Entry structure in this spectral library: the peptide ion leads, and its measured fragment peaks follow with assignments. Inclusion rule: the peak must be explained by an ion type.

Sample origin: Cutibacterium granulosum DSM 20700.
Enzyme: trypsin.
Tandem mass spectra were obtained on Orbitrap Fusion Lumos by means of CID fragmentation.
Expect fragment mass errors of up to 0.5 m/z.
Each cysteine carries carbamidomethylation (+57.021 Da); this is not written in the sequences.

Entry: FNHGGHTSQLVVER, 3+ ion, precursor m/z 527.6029
175.0  178 [y1]
245.1  418 [b2-NH3]
262.1  273 [b2]
304.1  129 [y2]
403.3  1000 [y3]
404.2  248 [y3 13C]
410.9  435 [b8-H2O(2+)]
440.7  840 [y12(3+)]
483.9  187 [b9(2+)]
495.2  137 [b5-H2O]
502.4  778 [y4]
521.7  932 [precursor-H2O(3+)]
540.2  159 [b10(2+)]
591.9  147 [y11(2+)]
615.4  720 [y5]
650.3  649 [b6]
660.6  706 [y12(2+)]
743.4  628 [y6]
744.5  148 [y6 13C]
Chance of being right: 0.99

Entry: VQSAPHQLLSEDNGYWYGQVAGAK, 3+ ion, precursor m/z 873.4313
275.2  132 [y3]
346.2  98 [y4]
445.3  110 [y5]
573.3  86 [y6]
630.4  885 [y7]
631.4  397 [y7 13C]
657.3  146 [y12(2+)]
738.9  151 [b14(2+)]
793.4  1000 [y8]
794.5  387 [y8 13C]
820.7  324 [b15(2+)]
913.5  273 [b16(2+)]
979.5  903 [y9]
980.6  605 [y9 13C]
995.3  146 [b17(2+)]
1061.6  94 [b10]
1152.9  98 [y21(2+)]
1172.7  105 [b21(2+) or b11-H2O]
1199.7  125 [y11]
1236.9  105 [b23(2+)]
Chance of being right: 0.99

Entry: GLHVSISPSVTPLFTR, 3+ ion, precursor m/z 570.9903
317.3  318 [y5(2+)]
367.7  60 [y6(2+)]
387.2  30 [b8-H2O(2+)]
423.2  101 [y3]
480.3  233 [b10-H2O(2+)]
489.3  122 [b10(2+)]
509.4  151 [y9(2+)]
530.8  125 [b11-H2O(2+)]
536.3  33 [y4]
540.0  478 [b11(2+)]
565.1  191 [precursor-H2O(3+)]
607.4  29 [b6]
615.4  53 [y5-H2O]
633.4  1000 [y5]
634.4  348 [y5 13C]
694.4  231 [b7]
695.4  75 [b7 13C]
734.5  396 [y6]
735.5  133 [y6 13C]
833.6  48 [y7]
860.5  34 [b9-H2O]
878.6  55 [b9]
977.7  73 [b10]
978.6  40 [b10 13C]
1060.6  41 [b11-H2O]
1078.7  87 [b11]
1079.6  43 [b11 13C]
Chance of being right: 0.99